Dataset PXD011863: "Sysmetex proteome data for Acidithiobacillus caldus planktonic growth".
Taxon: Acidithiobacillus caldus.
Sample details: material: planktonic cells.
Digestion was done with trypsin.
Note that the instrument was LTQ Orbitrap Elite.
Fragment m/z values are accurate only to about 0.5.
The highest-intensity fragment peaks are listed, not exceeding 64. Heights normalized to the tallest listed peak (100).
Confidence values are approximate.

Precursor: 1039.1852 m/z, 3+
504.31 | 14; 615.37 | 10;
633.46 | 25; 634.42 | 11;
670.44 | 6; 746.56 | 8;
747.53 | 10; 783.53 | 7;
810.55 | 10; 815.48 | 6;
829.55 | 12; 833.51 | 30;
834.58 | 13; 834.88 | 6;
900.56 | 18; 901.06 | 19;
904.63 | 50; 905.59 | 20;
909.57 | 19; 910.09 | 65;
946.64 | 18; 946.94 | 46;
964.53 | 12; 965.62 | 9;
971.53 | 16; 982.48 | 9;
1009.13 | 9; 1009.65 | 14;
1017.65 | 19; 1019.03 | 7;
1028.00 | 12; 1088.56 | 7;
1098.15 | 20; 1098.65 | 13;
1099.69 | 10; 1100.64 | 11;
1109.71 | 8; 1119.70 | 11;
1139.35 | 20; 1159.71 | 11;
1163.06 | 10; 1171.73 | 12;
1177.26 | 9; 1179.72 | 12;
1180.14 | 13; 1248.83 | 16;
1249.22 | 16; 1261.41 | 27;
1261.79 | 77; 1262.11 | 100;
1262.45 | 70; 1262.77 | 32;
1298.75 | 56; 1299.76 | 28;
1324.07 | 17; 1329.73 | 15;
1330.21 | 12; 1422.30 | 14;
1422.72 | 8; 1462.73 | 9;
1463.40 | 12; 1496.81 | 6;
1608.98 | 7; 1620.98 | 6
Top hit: TVESGPVQTAEAQPTPDFAATLASLEETVR
Probability correct: 90%
Molecular formula: C134H215N35O50; Calculated mass: 3114.5357 Da; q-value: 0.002; Species: Acidithiobacillus caldus
Fragment ions: y4 at 504.31; y5 at 633.46; y6 at 746.56; y7 at 833.51; y8 at 904.63; y9 at 1017.65; y15^2 at 810.55; y17^2 at 909.57; y19^2 at 1009.13; y22^2 at 1159.71; b7 at 670.44; b13 at 1298.75; b15 at 1496.81; y5-18 at 615.37; y7-18 at 815.48; y11-18 at 1171.73; y17-18^2 at 900.56; y5+i at 634.42; y7+i at 834.58; y8+i at 905.59; b13+i at 1299.76